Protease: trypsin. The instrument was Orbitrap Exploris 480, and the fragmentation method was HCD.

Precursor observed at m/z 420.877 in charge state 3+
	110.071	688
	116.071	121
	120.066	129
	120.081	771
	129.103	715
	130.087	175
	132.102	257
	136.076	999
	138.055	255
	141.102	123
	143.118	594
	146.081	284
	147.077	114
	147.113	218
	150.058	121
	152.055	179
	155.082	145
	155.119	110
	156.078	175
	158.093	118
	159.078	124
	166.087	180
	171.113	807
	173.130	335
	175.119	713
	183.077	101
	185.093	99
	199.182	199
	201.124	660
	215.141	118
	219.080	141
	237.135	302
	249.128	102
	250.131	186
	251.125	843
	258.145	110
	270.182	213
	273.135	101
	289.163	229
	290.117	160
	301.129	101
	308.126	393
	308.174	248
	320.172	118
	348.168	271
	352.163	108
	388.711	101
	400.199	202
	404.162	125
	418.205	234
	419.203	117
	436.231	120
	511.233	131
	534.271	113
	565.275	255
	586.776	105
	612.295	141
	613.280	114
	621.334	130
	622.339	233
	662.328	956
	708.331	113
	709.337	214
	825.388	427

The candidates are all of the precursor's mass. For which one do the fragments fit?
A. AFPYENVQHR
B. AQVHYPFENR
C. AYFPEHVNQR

Option: B; peptide: AQVHYPFENR. b and y ions that find a matching peak: 1 for A, 7 for B and 1 for C.

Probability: 99%
Assigned peaks:
mz,ion
175.119,y_1 +R
289.163,y_2 +N
418.205,y_3 +E
565.275,y_4 +F
662.328,y_5 +P
825.388,y_6 +Y
436.231,b_4
158.093,y_1-NH3
400.199,y_3-H2O
586.776,y_9-NH3 2+
183.077,b_2-NH3
419.203,b_4-NH3
110.071,imm. H
120.081,imm. F
136.076,imm. Y